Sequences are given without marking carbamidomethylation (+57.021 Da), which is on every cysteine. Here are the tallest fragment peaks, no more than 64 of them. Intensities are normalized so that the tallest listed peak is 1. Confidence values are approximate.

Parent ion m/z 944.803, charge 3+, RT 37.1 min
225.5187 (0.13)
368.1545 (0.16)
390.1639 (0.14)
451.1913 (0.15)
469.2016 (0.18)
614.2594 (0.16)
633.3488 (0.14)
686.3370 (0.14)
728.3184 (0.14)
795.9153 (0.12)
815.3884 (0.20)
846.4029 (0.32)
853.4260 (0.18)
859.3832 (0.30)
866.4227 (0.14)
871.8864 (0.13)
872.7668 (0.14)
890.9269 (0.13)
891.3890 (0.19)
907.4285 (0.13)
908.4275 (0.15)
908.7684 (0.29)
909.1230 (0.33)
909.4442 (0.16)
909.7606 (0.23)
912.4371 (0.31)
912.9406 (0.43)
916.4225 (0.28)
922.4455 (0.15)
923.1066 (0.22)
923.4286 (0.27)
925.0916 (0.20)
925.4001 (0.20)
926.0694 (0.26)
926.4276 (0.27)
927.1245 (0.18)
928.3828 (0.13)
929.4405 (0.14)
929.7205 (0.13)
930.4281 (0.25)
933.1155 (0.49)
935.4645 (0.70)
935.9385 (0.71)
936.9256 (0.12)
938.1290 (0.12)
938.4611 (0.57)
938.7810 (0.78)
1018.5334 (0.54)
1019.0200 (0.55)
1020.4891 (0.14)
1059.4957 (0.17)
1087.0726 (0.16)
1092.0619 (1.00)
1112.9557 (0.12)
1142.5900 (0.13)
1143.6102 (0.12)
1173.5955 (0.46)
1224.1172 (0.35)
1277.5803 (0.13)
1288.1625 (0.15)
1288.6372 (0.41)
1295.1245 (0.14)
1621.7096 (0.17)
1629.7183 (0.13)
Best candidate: EQQTYFSESEIVVISRPDSSSTKSK, 60%; else none of these, 40%
Identified fragments: 1018.53 is y19^2; 1092.06 is y20^2; 1173.60 is y21^2; 1224.12 is y22^2; 1288.16 is y23^2; 368.15 is b3-H2O; 469.20 is b4-H2O

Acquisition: Conditions of this sample: run type: standard. Fragmentation | HCD. Sample: chemically synthesised peptides.